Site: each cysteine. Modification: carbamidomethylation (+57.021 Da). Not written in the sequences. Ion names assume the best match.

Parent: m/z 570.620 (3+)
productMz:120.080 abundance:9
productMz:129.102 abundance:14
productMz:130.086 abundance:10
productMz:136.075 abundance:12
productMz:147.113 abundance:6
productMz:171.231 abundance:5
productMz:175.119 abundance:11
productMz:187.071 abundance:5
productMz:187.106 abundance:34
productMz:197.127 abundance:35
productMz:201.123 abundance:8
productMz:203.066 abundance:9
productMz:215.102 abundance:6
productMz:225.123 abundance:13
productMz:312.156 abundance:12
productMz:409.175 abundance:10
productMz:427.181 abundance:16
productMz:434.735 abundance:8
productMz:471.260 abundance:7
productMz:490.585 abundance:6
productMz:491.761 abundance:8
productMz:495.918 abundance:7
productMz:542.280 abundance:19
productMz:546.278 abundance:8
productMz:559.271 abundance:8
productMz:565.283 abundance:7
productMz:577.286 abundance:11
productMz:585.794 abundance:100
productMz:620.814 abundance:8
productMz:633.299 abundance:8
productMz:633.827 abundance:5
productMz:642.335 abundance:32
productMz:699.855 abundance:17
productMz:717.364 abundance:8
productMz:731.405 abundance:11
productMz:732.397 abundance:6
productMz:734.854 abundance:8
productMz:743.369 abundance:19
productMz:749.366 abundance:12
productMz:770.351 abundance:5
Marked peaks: 175.119 (y1), 546.278 (y4), 731.405 (y6), 434.735 (y7++), 491.761 (y8++), 542.280 (y9++), 585.794 (y10++), 642.335 (y11++), 699.855 (y12++), 743.369 (y13++), 495.918 (y13+++), 225.123 (b2), 312.156 (b3), 427.181 (b4), 577.286 (y10-NH3++), 633.827 (y11-NH3++), 734.854 (y13-NH3++), 409.175 (b4-H2O), 197.127 (a2), 201.123 (LS internal), 203.066 (SD internal)
Leading candidate: [Gln->pyro-Glu]-QLSDLSTNHGKELER - 99%
Mods: cyclisation to pyroglutamate on the N-terminus
Molecular formula: C71H116N22O27
Theoretical neutral mass: 1708.8380 Da
Matched intensity: 68%
Bond coverage: 10 of 14
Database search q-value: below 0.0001
Source protein: Nuclear Pore complex Protein (npp-9, Q86G90)
Protein positions: 61-75
Protein's organism: Caenorhabditis elegans

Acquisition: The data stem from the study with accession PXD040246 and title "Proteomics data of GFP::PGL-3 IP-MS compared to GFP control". The sample comes from Caenorhabditis elegans. Sample details: material: embryos; treatment: heat stress (26 °C); extract: GFP-Trap immunoprecipitation. Proteins were cut into peptides with trypsin. Peptides were fragmented with HCD and the spectra were recorded on Orbitrap Exploris 480.